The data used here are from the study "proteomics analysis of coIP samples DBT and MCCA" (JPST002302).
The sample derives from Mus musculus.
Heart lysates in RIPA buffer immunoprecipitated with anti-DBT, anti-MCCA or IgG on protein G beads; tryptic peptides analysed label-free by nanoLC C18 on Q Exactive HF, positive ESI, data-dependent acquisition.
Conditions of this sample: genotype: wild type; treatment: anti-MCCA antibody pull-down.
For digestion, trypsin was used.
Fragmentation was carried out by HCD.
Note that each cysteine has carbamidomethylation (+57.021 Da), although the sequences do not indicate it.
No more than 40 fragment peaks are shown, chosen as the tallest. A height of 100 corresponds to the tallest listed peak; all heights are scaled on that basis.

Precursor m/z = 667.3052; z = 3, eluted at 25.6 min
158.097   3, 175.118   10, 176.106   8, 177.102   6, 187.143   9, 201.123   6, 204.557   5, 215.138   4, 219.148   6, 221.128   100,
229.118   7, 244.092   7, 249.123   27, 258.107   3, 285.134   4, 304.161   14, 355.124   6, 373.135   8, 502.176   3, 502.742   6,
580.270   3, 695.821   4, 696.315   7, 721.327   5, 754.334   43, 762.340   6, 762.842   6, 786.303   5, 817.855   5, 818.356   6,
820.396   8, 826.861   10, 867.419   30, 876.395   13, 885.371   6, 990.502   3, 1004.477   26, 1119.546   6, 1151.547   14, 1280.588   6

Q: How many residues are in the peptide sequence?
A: It has 16 residues.

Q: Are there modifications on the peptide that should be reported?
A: No modification to report.

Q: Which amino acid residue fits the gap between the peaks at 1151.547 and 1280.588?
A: They sit 129.041 apart, and that matches glutamate (E) (residue mass 129.043).

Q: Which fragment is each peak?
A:
175.118,y1 +R
304.161,y2 +E
580.270,y4 +FE
754.334,y6 +SS
867.419,y7 +I
1004.477,y8 +H
502.742,y8^2+
1151.547,y9 +F
1280.588,y10 +E
762.340,y12^2+ +DQ
826.861,y13^2+ +E
876.395,y14^2+ +V
249.123,b2 +TF
695.821,y11-H2O^2+
696.315,y11-NH3^2+
817.855,y13-H2O^2+
221.128,a2
201.123,int(IS)
229.118,int(VE)
244.092,int(DQ)
258.107,int(QE)
285.134,int(FH)
355.124,int(EDQ-H2O)
373.135,int(EDQ)
502.176,int(EDQE)
762.842,y12^2+ isotope
818.356,y13-H2O^2+ isotope

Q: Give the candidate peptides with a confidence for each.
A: TFVEDQEFHISSFEER (99%)

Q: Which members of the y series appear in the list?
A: y1, y2, y4, y6, y7, y8, y9, y10, y12, y13 and y14.

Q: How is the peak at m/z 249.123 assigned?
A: The ion at m/z 249.123 is b2, corresponding to the first 2 residues (TF), charge 1+.

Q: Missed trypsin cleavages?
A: Missed sites: 0.

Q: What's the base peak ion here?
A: What appears at m/z 221.128 is a2, namely the first 2 residues (TF), charge 1+, minus CO.